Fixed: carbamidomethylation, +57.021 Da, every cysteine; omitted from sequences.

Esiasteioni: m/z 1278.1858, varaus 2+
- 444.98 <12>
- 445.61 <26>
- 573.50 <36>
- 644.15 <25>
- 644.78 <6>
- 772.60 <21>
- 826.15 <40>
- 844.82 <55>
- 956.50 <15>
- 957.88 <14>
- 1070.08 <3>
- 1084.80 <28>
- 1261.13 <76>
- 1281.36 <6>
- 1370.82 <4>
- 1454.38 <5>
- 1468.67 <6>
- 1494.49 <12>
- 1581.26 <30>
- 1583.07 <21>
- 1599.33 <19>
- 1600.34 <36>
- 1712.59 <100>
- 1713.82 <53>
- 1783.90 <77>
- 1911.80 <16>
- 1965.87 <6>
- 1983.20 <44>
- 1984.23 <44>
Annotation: y4 = 445.61, y5 +Q = 573.50, y6 +A = 644.15, y7 +Q = 772.60, y13 = 1370.82, b11 = 1084.80, b18 = 1783.90, b19 +Q = 1911.80, b20 +A = 1983.20, y16-NH3 = 1583.07, b15-H2O = 1468.67, b20-NH3 = 1965.87, y9 or b9 = 956.50, b20 13C = 1984.23
Call: [Acetyl]-AGTLTVEELGATLTSLLAQAQAQAR - 35%
Precursor neutral mass: 2554.357 Da

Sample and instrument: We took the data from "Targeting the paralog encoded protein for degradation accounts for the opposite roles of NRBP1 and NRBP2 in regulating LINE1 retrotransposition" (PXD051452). Organism of origin: Homo sapiens. The enzyme used for digestion was trypsin. Expect fragment mass errors of up to 0.5 m/z.